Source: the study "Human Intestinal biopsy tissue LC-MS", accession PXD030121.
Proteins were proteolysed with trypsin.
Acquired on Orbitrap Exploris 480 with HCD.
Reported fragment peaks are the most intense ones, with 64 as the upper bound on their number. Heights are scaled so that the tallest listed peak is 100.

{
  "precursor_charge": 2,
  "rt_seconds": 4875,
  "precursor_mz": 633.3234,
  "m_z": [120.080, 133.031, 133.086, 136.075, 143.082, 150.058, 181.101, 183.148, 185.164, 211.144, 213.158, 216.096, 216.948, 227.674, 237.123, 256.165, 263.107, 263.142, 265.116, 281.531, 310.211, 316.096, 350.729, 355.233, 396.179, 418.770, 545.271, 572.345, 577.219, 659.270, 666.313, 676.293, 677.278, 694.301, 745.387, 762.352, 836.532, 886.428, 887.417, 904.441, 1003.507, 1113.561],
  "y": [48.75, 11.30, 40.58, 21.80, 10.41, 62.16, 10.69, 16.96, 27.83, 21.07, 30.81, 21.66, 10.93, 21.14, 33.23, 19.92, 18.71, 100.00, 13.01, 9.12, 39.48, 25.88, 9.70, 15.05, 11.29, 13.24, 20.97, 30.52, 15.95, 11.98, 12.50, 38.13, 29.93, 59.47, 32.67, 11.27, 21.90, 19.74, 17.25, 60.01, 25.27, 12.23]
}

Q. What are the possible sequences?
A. TYNTDVPLVLM
Estimated probability: 99%

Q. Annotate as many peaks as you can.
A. Imm-Y (136.075), y1 (150.058), int PL-CO (183.148), int LV-CO (185.164), int PL (211.144), int LV (213.158), int NT (216.096), a2 (237.123), y2 (263.142), b2 (265.116), int VPL (310.211), y5 (572.345), b5-H2O (577.219), a6 (666.313), b6-H2O (676.293), b6-NH3 (677.278), b6 (694.301), b8-H2O (886.428), b8-NH3 (887.417), b8 (904.441), b9 (1003.507)

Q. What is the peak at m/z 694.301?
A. m/z 694.301 is assigned as b6, that is, the first 6 residues (TYNTDV), charge 1+.

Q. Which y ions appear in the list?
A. y1, y2 and y5.

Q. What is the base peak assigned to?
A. The peak at m/z 263.142 is assigned to y2, which represents the last 2 residues (LM), charge 1+.

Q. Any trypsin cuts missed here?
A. The peptide contains none.